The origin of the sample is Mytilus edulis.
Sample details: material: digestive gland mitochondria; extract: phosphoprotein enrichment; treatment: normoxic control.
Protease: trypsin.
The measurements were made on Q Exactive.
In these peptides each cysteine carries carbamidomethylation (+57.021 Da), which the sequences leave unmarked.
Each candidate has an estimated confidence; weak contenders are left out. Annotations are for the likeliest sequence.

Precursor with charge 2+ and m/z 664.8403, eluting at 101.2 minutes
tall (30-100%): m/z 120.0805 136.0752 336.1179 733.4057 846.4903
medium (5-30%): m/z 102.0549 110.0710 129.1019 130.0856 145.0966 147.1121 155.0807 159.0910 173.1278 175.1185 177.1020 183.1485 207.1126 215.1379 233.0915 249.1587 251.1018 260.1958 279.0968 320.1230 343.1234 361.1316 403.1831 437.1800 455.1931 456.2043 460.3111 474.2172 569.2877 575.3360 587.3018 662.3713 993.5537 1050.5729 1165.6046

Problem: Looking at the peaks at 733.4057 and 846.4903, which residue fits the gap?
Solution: Delta = 113.0846; match: leucine or isoleucine (L/I) (residue mass 113.0841).

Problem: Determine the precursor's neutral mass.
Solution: 1327.666 Da, i.e. (m/z − 1.00728) × 2.

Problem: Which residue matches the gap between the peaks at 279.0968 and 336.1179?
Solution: Peak-to-peak difference 57.0211; matches glycine (G), residue mass 57.0215.

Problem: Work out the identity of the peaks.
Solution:
147.1121  y1+ +K
260.1958  y2+ +I
460.3111  y4+ +SI
575.3360  y5+ +D
662.3713  y6+ +S
733.4057  y7+ +A
846.4903  y8+ +L
993.5537  y9+ +F
1050.5729  y10+ +G
1165.6046  y11+ +D
279.0968  b2+ +YD
336.1179  b3+ +G
129.1019  y1-H2O+
130.0856  y1-NH3+
251.1018  a2+
320.1230  internal-DGF
361.1316  internal-ASDS
403.1831  internal-SDSI
120.0805  imm. F
136.0752  imm. Y

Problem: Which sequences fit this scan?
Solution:
* YDGFLASDSIIK: confident, 99%

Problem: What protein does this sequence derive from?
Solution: RP-L10Ae (MEDL_15486, A0A8S3R1D1), residues 51 to 62.

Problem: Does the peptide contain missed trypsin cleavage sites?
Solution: It has none.